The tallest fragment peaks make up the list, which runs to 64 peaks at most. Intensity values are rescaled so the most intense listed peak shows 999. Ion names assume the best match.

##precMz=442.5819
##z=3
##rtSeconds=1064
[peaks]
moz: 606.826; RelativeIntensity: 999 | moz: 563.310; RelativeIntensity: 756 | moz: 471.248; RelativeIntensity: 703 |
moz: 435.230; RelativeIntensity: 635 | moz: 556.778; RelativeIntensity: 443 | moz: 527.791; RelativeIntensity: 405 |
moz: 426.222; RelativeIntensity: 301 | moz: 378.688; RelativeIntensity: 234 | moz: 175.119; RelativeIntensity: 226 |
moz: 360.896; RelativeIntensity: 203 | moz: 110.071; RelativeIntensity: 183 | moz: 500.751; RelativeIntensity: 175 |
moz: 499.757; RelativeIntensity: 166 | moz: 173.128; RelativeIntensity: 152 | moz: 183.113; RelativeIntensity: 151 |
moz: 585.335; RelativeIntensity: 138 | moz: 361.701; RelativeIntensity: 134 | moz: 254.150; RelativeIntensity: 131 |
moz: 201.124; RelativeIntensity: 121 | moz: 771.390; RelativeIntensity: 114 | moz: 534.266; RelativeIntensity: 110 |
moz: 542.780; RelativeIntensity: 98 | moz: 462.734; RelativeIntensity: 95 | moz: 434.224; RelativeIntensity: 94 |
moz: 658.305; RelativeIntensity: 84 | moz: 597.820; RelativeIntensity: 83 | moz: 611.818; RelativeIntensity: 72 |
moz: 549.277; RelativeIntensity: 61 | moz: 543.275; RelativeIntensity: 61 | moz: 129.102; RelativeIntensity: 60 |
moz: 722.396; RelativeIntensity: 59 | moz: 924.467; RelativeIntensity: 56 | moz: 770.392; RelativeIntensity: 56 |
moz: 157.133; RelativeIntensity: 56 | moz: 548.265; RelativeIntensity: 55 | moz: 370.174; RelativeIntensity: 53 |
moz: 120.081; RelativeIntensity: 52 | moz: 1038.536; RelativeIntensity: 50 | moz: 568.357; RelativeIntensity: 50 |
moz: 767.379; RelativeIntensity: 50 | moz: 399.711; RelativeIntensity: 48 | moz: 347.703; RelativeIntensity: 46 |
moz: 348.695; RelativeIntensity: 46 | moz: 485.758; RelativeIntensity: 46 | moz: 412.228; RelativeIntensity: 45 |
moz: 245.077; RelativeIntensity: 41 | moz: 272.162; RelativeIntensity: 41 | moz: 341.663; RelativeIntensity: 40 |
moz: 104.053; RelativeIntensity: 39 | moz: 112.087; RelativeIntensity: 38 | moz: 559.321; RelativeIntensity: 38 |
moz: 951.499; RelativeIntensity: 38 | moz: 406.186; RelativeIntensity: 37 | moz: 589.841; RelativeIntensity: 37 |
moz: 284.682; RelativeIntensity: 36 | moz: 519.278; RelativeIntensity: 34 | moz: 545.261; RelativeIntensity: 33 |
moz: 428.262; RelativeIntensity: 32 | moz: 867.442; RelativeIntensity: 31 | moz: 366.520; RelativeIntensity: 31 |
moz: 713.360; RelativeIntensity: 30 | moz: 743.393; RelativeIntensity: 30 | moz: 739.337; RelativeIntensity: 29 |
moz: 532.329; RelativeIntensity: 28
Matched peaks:
ion	m/z
y1+	175.119
y9++	471.248
y10++	527.791
y11++	563.310
y12++	606.826
b2+	201.124
b3+	272.162
y7-NH3+	770.392
y8-NH3+	867.442
y8-NH3++	434.224
y9-NH3+	924.467
y9-NH3++	462.734
y10-NH3++	519.278
y12-H2O++	597.820
b2-H2O+	183.113
b3-H2O+	254.150
a2+	173.128
imm(R-NH3)	112.087
Peptide call: LSALGPGGLNRDR
Confidence: 0.90
Other candidates: nothing close
Modified residues: none; Formula: C55H96N20O18; Theoretical neutral mass: 1324.7211 Da; Precursor error: +2.1 ppm; Intensity explained: 48%; Backbone bonds with an ion: 5 of 12; Protein: DNA-directed RNA polymerase subunit beta (rpoB, B2UQY2); Species: Akkermansia muciniphila; Residues whose order the peaks leave open: G5-D12

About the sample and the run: Source species: Akkermansia muciniphila ATCC BAA-835. The sample: strain: MucT (ATCC BAA-835); material: cells; medium: basal medium; treatment: vehicle control; time: 21 h. Enzyme: trypsin. MS instrument: Orbitrap Exploris 480 | fragmentation: HCD.